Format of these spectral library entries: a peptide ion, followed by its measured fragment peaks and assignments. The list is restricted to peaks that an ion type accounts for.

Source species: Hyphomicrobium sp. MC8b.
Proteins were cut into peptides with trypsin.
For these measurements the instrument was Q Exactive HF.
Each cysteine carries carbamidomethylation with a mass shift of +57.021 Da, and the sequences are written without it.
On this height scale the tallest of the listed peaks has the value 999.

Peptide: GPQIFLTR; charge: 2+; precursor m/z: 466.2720
70.07 : 709 imm(P),
84.04 : 292 imm(Q-17),
86.10 : 183 imm(L/I),
101.07 : 999 imm(Q),
112.09 : 34 imm(R-17),
120.08 : 261 imm(F),
127.09 : 757 a2,
137.07 : 23 b2-18,
155.08 : 410 b2,
158.09 : 79 y1-17,
175.12 : 385 y1,
197.13 : 80 int(LT-18),
198.12 : 39 int(PQ-28),
215.14 : 61 int(LT),
226.12 : 158 int(PQ),
233.16 : 120 int(IF-28),
259.14 : 178 y2-17,
261.16 : 158 int(IF),
265.13 : 26 b3-18,
276.17 : 120 y2,
283.14 : 170 b3,
372.23 : 80 y3-17,
380.23 : 22 y6-18(2+),
389.25 : 158 y3,
519.29 : 65 y4-17,
536.32 : 612 y4,
649.40 : 493 y5,
760.44 : 189 y6-17,
777.46 : 209 y6
Match confidence: confident, 99%

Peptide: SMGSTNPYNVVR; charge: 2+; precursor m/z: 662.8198
104.05 : 85 imm(M),
145.06 : 35 int(GS),
158.09 : 27 y1-17,
175.12 : 249 y1,
191.08 : 595 a2,
216.10 : 22 int(TN),
219.08 : 280 b2,
233.13 : 28 int(PY-28),
258.09 : 24 b3-18,
261.13 : 33 int(PY),
274.19 : 122 y2,
276.10 : 147 b3,
373.26 : 36 y3,
374.21 : 112 y6(2+),
375.17 : 129 int(NPY),
470.27 : 37 y4-17,
474.23 : 114 int(PYNV),
487.30 : 119 y4,
650.36 : 96 y5,
730.39 : 91 y6-17,
747.41 : 999 y6,
844.43 : 36 y7-17,
861.46 : 311 y7,
962.50 : 208 y8,
1049.54 : 76 y9,
1089.53 : 27 y10-17,
1106.55 : 445 y10
Match confidence: confident, 99%